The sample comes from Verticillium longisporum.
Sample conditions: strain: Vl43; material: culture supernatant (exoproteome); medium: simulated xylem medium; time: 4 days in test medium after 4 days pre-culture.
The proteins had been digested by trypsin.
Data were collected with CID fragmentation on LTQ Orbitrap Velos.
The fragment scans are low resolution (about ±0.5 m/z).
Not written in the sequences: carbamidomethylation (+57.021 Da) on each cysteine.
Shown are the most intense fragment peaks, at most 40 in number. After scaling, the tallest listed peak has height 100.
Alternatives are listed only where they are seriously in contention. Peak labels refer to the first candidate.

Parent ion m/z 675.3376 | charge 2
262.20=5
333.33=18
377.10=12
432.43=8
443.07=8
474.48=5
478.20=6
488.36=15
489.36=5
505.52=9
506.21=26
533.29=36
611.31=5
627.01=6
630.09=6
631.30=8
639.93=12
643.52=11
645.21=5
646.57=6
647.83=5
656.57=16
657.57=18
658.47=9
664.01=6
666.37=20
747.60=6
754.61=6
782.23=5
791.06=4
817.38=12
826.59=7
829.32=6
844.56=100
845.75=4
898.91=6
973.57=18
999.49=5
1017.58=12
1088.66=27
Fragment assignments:
ion	m/z
y8	844.56
y5	533.29
y10	1088.66
b4	506.21
prec-H2O++	666.37
y9	973.57
y3	333.33
b4-H2O	488.36
b9	1017.58
b7	817.38
b3	377.10
y4	432.43
y8-H2O	826.59
y6	646.57
y7	747.60
a4	478.20
b9-H2O	999.49
b2	262.20
y8 isotope	845.75
What it could be:
- FNDQ[Deamidated]PTITVGTR	99%
Mods: deamidation on Q4
Formula: C58H92N16O21
Mass error: -1.2 ppm
Intensity explained: 68%
Neutral mass: 1348.661 Da